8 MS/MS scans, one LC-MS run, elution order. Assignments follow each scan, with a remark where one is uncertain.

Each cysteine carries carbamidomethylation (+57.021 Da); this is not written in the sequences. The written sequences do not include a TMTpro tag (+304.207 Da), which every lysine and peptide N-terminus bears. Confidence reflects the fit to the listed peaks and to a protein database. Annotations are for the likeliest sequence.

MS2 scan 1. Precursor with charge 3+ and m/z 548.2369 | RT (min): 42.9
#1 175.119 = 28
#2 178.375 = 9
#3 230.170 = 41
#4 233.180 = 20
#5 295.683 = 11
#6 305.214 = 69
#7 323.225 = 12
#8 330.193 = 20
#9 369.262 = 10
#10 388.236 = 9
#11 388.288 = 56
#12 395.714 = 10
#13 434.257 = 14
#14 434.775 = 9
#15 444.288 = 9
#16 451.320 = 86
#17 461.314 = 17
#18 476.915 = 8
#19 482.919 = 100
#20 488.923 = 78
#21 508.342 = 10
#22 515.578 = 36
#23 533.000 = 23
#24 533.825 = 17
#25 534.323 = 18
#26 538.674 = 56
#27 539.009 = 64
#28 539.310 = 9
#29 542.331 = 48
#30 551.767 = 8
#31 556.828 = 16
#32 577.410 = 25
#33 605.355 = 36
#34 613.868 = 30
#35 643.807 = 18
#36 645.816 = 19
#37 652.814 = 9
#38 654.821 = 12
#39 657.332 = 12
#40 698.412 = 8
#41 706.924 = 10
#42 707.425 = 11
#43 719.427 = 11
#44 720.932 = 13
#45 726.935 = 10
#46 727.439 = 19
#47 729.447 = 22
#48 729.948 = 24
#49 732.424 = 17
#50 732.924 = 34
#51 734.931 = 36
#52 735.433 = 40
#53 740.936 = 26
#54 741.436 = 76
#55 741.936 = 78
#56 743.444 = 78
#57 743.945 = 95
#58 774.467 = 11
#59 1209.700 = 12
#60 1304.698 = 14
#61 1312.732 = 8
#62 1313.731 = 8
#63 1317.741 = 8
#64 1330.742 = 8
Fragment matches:
ion	m/z
y1+ +R	175.119
b1+ +E	434.257
b2++ +R	295.683
y6-H3PO4+	657.332
b3-H3PO4++	330.193
b4-H3PO4++	395.714
precursor-H3PO4+++	515.578
intact tag	305.214
ID: ERS(ph)MS(ph)ENAVR
P(correct): 0.90
Other possibilities: nothing close
Molecular formula: C53[13C]7H106N18[15N]2O27P2S
Precursor mass error: -1.2 ppm
Observed mass: 1641.689 Da

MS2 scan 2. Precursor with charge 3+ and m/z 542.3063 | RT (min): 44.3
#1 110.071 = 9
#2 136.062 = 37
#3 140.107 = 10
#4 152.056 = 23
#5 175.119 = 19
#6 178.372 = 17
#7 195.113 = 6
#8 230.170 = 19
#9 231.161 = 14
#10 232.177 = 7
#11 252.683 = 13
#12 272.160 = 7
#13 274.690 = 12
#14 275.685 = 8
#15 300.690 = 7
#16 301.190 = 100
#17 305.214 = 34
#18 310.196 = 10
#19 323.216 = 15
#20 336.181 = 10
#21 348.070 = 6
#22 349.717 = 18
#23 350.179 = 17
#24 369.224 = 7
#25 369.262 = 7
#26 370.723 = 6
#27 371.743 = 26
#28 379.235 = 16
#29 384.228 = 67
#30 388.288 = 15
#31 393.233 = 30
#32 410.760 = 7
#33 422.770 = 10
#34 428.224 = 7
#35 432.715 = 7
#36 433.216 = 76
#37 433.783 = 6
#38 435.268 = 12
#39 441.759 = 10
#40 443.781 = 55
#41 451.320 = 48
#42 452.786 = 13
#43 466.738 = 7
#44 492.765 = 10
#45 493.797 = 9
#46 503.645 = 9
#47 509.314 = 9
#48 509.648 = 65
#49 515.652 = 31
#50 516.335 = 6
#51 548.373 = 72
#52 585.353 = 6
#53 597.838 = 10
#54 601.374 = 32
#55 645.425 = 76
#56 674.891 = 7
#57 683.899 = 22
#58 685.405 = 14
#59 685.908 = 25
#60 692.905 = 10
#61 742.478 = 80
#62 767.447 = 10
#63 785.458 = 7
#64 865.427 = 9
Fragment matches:
ion	m/z
y1+ +K	451.320
y2+ +P	548.373
y2++	274.690
y3+ +P	645.425
y3++	323.216
y4+ +P	742.478
y4++	371.743
b1++ +R	231.161
b3++ +AS(ph)	350.179
b3-H3PO4+	601.374
b3-H3PO4++	301.190
b4-H3PO4++	349.717
b5-H3PO4+	785.458
b5-H2O+	865.427
b5-H3PO4++	393.233
b5-H2O++	433.216
b6-H3PO4++	441.759
precursor-H3PO4+++	509.648
internal PP	195.113
intact tag	305.214
ID: RAS(ph)PSPPPK
P(correct): 0.99
Other possibilities: nothing close
Molecular formula: C57[13C]14H120N15[15N]4O21P
Precursor mass error: -1.5 ppm
Observed mass: 1623.897 Da

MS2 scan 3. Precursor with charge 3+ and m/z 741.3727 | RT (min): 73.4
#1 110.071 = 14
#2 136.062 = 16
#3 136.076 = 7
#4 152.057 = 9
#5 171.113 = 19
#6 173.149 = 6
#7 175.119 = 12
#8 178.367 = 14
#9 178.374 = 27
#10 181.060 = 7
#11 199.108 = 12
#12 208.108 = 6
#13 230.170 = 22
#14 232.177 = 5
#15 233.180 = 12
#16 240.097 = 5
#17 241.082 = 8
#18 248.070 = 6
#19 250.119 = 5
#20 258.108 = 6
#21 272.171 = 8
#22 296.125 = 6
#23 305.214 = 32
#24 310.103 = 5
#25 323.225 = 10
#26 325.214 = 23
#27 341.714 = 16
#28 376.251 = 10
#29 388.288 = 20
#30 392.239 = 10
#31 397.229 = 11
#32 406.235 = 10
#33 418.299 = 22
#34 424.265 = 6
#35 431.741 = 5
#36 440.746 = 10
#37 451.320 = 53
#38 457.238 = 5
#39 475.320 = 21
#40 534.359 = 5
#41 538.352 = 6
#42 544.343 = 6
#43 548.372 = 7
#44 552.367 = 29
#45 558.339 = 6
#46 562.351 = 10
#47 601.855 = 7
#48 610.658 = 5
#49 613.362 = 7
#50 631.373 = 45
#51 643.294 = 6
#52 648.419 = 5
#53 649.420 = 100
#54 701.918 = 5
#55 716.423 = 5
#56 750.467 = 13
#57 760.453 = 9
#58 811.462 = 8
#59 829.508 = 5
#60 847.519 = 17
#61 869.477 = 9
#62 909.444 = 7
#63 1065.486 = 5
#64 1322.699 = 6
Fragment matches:
ion	m/z
y1+ +K	451.320
y2+ +T	552.367
y3+ +P	649.420
y3++	325.214
y4+ +T	750.467
y5+ +P	847.519
y5++	424.265
b1+ +L	418.299
b2+ +G	475.320
b3+ +S	562.351
y5-H2O+	829.508
b3-H2O+	544.343
b4-H3PO4+	631.373
b6-H2O+	909.444
a3+	534.359
internal PT-CO	171.113
internal PT	199.108
internal SC	248.070
intact tag	305.214
ID: LGSS(ph)PTSSCNPTPTK
P(correct): 0.95
Other possibilities: nothing close
Molecular formula: C78[13C]14H155N20[15N]4O34PS
Precursor mass error: +0.7 ppm
Observed mass: 2221.096 Da

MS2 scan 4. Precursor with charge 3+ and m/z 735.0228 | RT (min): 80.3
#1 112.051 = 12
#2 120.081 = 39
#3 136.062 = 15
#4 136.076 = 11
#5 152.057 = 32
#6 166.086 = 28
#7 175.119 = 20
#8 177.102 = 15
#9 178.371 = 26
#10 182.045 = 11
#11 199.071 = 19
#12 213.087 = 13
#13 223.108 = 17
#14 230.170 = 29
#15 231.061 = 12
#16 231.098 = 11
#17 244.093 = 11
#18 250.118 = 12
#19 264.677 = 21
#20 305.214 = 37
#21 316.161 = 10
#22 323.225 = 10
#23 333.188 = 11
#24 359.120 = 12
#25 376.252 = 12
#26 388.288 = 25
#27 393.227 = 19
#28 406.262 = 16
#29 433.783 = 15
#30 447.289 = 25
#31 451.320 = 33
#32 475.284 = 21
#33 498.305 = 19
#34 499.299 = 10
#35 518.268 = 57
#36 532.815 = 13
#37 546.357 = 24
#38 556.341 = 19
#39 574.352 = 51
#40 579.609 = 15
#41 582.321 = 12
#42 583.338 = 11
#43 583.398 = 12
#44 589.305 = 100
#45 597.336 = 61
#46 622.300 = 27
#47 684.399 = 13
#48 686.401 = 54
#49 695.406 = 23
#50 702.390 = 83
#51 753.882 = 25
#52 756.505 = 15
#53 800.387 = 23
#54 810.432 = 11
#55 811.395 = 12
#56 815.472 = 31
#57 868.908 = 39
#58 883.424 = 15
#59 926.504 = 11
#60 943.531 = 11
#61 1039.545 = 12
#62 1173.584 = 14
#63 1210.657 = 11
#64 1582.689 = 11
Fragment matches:
ion	m/z
y1+ +R	175.119
y3+ +SA	333.188
y5+ +GQ	518.268
y6+ +A	589.305
y7+ +I	702.390
y8+ +L	815.472
y9+ +Q	943.531
y11+ +DD	1173.584
b1+ +T	406.262
b4+ +S(ph)VQ	800.387
y3-NH3+	316.161
y9-NH3+	926.504
b2-H3PO4+	475.284
b3-H3PO4+	574.352
b5-H2O+	883.424
internal DDQ	359.120
intact tag	305.214
ID: TS(ph)VQTEDDQLIAGQSAR
P(correct): 0.99
Other possibilities: nothing close
Molecular formula: C81[13C]7H149N24[15N]2O37P
Precursor mass error: -1.1 ppm
Observed mass: 2202.047 Da

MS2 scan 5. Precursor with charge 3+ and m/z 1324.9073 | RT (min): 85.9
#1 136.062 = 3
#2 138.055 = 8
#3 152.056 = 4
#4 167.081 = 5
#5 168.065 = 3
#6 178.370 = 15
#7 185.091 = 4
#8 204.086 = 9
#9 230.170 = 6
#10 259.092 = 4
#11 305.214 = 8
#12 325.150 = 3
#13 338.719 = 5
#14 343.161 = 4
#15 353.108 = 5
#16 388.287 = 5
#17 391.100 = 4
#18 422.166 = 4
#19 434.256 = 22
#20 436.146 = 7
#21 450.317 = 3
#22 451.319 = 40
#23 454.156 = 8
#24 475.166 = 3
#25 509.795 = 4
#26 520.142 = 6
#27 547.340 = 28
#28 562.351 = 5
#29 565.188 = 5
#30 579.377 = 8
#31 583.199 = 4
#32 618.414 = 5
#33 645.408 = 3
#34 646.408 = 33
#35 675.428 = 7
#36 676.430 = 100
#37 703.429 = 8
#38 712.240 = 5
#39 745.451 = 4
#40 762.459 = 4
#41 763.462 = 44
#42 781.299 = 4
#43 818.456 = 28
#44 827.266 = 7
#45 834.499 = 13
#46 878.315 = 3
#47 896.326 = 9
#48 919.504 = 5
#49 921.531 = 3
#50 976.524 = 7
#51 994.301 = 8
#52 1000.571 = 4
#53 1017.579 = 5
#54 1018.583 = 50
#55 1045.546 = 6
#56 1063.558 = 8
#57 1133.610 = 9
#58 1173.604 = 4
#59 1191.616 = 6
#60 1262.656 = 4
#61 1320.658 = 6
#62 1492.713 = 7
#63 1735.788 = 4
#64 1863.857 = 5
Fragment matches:
ion	m/z
y1+ +K	451.319
y2+ +Q	579.377
y3+ +P	676.430
y3++	338.719
y4+ +S	763.462
y5+ +A	834.499
y6+ +S	921.531
y7+ +P	1018.583
y7++	509.795
y8+ +D	1133.610
y9+ +E	1262.656
b1+ +E	434.256
b2+ +L	547.340
b3+ +V	646.408
b4+ +G	703.429
b5+ +D	818.456
b6+ +T	919.504
b7+ +G	976.524
b8+ +S	1063.558
b9+ +Q	1191.616
b10+ +E	1320.658
b12+ +GD	1492.713
b14+ +NE	1735.788
b15+ +Q	1863.857
y2-NH3+	562.351
y4-H2O+	745.451
y7-H2O+	1000.571
b8-H2O+	1045.546
b9-H2O+	1173.604
a3+	618.414
internal PS-H2O	167.081
internal PS	185.091
internal EE	259.092
internal PSAS	343.161
internal TEED	475.166
intact tag	305.214
ID: ELVGDTGSQEGDNEQPS(ph)GS(ph)ETEEDPSASPQK
P(correct): 0.50
Other possibilities: ELVGDTGSQEGDNEQPS(ph)GSET(ph)EEDPSASPQK [0.25]; ELVGDTGSQEGDNEQPSGS(ph)ET(ph)EEDPSASPQK [0.25]
Observed mass: 3971.700 Da

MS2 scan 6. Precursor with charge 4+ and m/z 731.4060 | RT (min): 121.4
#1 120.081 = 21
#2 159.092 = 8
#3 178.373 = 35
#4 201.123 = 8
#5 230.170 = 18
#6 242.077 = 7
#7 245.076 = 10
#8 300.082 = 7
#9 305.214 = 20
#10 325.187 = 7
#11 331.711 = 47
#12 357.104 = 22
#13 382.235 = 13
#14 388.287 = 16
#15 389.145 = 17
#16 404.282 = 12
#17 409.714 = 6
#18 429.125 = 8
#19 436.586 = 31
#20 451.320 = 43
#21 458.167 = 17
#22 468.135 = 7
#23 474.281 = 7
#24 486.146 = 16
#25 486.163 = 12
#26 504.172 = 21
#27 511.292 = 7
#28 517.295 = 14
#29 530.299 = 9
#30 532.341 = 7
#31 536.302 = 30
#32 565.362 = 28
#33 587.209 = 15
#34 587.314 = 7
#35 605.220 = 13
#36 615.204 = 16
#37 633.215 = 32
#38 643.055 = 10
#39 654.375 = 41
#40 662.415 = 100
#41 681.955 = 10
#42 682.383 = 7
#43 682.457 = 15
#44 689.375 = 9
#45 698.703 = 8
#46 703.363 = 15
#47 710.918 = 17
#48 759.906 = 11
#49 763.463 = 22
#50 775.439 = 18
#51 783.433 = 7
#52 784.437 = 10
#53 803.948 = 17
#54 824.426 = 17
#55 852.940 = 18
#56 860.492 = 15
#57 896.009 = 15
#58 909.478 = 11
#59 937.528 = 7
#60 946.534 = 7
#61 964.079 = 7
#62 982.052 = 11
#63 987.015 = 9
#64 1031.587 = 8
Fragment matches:
ion	m/z
y1+ +K	451.320
y2+ +N	565.362
y3+ +P	662.415
y3++	331.711
y4+ +T	763.463
y4++	382.235
b1+ +V	404.282
b7++	703.363
b8++ +L	759.906
b9++ +E	824.426
b10++ +G	852.940
b11++ +L	909.478
b4-H3PO4+	689.375
b7-H3PO4++	654.375
b8-H3PO4++	710.918
b9-H3PO4++	775.439
b10-H3PO4++	803.948
b11-H3PO4++	860.492
b12-H3PO4++	896.009
b13-H3PO4++	946.534
b13-NH3++	987.015
b14-H3PO4++	982.052
b15-H3PO4++	1031.587
internal VT	201.123
intact tag	305.214
ID: VSES(ph)EGKLEGLATAVTPNK
P(correct): 0.55
Other possibilities: VS(ph)ESEGKLEGLATAVTPNK [0.45]
Observed mass: 2921.595 Da

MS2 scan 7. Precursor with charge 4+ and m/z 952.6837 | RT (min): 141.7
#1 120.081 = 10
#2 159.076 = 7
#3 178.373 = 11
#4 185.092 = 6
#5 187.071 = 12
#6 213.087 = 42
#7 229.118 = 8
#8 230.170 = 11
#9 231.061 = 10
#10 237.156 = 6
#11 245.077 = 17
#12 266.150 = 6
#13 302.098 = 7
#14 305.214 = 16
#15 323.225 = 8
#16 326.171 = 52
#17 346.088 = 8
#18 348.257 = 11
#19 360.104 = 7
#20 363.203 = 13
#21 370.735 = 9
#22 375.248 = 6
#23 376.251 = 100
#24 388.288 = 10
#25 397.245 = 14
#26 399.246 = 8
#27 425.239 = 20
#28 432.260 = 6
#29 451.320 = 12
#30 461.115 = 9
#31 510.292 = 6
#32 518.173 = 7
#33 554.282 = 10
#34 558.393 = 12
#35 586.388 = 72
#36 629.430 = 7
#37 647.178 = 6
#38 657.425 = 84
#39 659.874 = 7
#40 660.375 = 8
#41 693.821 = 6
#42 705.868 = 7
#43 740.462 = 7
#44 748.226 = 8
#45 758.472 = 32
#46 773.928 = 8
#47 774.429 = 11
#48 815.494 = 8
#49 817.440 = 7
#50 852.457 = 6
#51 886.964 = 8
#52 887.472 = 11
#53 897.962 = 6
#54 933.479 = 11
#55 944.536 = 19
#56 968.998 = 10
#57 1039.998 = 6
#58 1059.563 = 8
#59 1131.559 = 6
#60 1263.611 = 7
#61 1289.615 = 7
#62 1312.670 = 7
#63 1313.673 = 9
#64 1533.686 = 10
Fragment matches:
ion	m/z
b1+ +A	376.251
b3+ +PL	586.388
b4+ +A	657.425
b5+ +T	758.472
b6+ +G	815.494
b7+ +E	944.536
b8+ +D	1059.563
b10+ +DD	1289.615
b12+ +DE	1533.686
y2-NH3+	187.071
y9-H3PO4+	1263.611
b5-H2O+	740.462
a1+	348.257
a3+	558.393
a4+	629.430
internal TG	159.076
internal PD-CO	185.092
internal PD	213.087
internal EV	229.118
internal DD	231.061
internal ED	245.077
internal GED	302.098
internal EVP	326.171
internal DDD	346.088
internal EDD	360.104
internal VPDL	425.239
internal DDDD	461.115
internal PDLVE	554.282
immonium F	120.081
intact tag	305.214
ID: APLATGEDDDDEVPDLVENFDEAS(ph)KNEAN
P(correct): 0.90
Other possibilities: nothing close
Molecular formula: C145[13C]14H246N35[15N]4O66P
Precursor mass error: -3.3 ppm
Observed mass: 3806.706 Da

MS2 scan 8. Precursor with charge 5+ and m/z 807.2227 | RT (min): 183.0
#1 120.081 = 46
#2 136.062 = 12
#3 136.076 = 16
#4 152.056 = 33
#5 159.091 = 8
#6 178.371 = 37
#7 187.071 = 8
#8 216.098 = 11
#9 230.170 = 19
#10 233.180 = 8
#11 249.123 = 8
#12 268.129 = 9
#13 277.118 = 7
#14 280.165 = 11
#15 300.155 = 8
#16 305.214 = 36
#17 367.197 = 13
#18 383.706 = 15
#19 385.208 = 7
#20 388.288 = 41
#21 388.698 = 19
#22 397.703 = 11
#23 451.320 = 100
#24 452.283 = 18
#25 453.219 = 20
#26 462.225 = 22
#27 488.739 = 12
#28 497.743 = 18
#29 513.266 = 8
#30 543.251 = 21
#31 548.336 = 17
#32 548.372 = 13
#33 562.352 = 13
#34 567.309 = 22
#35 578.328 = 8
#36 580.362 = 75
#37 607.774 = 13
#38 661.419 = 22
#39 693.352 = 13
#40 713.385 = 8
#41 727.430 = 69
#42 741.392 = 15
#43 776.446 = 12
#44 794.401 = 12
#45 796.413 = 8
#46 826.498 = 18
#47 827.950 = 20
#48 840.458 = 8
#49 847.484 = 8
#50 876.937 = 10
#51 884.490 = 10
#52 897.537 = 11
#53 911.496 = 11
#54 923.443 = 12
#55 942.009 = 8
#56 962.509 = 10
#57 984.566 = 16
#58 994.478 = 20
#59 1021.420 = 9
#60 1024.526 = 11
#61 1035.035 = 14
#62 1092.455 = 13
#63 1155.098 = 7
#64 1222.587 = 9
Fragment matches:
ion	m/z
y1+ +K	451.320
y2+ +E	580.362
y3+ +F	727.430
y4+ +V	826.498
y5+ +A	897.537
y6+ +S	984.566
b1+ +F	452.283
y2-H2O+	562.352
b4-NH3+	693.352
b5-NH3+	794.401
b6-NH3+	923.443
b7-NH3+	994.478
b9-NH3+	1222.587
b10-NH3++	827.950
b11-NH3++	884.490
b12-NH3++	942.009
b14-NH3++	1035.035
internal DA	187.071
internal SQ	216.098
internal FE-CO	249.123
internal FE	277.118
internal ALD	300.155
internal PTVS	385.208
internal PTVSQ	513.266
internal DK	548.336
internal LDK	661.419
internal DKLD	776.446
immonium F	120.081
intact tag	305.214
ID: FNGSTEALDKLDADAVS(ph)PTVSQLSAVFEK
P(correct): 0.50
Other possibilities: FNGSTEALDKLDADAVSPTVS(ph)QLSAVFEK [0.10]; FNGS(ph)TEALDKLDADAVSPTVSQLSAVFEK [0.10]; FNGST(ph)EALDKLDADAVSPTVSQLSAVFEK [0.05]
Observed mass: 4031.077 Da

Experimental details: The sample was prepared from Mus musculus. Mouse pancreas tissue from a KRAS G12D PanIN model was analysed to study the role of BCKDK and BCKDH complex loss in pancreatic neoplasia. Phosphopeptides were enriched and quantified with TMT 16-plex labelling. Experimental condition: material: pancreas tissue; extract: phosphopeptide enrichment (Fe-NTA). Proteolysis: trypsin. Fragmentation by HCD; spectra measured on Orbitrap Fusion Lumos.